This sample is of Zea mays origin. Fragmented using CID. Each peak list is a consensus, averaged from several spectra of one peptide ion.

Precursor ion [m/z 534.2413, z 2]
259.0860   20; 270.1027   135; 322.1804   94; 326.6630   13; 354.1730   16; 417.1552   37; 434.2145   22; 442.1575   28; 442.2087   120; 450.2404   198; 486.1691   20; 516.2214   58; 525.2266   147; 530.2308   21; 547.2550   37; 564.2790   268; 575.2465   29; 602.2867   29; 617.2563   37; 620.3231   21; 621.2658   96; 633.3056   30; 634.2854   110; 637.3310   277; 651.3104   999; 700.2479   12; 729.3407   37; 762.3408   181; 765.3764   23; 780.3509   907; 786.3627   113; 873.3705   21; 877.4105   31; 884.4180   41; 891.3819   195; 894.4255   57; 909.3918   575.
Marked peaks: y2 +FR = 322.1804; y3 +Q = 450.2404; y4 +N = 564.2790; y5 +S = 651.3104; y6 +E = 780.3509; y7 +E = 909.3918; b4 = 417.1552; y4-NH3 = 547.2550; y5-H2O = 633.3056; y5-NH3 = 634.2854; y6-H2O = 762.3408; y7-H2O = 891.3819; b3-H2O = 270.1027; precursor-H2O²⁺ = 525.2266; internal-EE = 259.0860
Suggested sequence: GTEESNQFR
Match confidence: 99%
Also possible: none found
Mods: none
Chemical formula: C43H66N14O18
Monoisotopic mass: 1066.4680 Da
Matched intensity: 78%